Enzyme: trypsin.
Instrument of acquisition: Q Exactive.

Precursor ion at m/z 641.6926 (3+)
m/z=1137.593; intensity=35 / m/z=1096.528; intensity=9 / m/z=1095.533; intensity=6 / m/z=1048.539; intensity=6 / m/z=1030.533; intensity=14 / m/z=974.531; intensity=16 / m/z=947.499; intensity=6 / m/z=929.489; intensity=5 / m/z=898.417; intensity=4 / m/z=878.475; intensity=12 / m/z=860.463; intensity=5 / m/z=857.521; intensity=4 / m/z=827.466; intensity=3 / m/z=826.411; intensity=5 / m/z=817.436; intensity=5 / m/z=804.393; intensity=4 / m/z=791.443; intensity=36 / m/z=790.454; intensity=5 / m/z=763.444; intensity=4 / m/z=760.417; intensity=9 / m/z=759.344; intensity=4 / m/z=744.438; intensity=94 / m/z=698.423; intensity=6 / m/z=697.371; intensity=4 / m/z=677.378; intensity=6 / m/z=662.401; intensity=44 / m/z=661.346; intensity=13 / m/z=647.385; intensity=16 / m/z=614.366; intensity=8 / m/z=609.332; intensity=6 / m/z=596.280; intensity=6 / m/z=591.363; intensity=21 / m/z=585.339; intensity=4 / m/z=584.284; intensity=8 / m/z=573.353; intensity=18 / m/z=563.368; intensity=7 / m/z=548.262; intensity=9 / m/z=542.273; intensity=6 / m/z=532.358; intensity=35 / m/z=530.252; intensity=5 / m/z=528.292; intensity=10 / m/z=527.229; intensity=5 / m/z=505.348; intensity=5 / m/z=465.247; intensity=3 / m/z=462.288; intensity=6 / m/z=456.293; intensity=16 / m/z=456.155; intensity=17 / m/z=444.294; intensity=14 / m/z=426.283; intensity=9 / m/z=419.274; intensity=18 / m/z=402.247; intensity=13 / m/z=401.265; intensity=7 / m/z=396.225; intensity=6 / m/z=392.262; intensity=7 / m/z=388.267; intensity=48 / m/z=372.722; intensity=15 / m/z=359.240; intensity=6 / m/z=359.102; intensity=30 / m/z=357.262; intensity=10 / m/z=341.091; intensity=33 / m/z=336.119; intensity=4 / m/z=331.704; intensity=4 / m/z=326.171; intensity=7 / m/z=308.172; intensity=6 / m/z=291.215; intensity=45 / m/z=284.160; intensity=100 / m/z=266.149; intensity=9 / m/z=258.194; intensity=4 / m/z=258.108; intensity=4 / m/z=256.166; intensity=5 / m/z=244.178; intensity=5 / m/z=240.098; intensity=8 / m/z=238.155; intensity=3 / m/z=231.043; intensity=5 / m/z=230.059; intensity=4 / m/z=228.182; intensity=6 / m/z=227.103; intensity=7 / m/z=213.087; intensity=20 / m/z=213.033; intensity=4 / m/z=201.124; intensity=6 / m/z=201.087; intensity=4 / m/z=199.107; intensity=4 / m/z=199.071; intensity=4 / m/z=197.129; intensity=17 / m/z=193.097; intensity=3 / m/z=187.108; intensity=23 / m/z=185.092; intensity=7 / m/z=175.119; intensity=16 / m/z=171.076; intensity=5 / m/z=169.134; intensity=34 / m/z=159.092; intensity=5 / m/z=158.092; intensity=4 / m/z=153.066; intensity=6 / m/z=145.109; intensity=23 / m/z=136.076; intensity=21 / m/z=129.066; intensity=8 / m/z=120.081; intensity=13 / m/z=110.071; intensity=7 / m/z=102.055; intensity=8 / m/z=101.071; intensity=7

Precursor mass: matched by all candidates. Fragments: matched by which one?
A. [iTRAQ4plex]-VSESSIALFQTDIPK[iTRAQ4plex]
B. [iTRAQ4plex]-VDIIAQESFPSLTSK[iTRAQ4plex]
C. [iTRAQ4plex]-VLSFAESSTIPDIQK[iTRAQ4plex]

C, that is, [iTRAQ4plex]-VLSFAESSTIPDIQK[iTRAQ4plex]. Per candidate, the matched b and y ions number 3 for A, 2 for B and 14 for C.

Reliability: very high
Peaks accounted for:
y1	291.215
y2	419.274
y3	532.358
y4	647.385
y5	744.438
y5^2	372.722
y6	857.521
b1	244.178
b2	357.262
b3	444.294
b4	591.363
b5	662.401
b6	791.443
b7	878.475
y2-H2O	401.265
y2-NH3	402.247
b3-H2O	426.283
b4-H2O	573.353
b7-H2O	860.463
b8-H2O	947.499
b9-H2O	1048.539
a4	563.368
a6	763.444
internal-IPD	326.171
imm Q	101.071
imm E	102.055
imm F	120.081
tag ion	145.109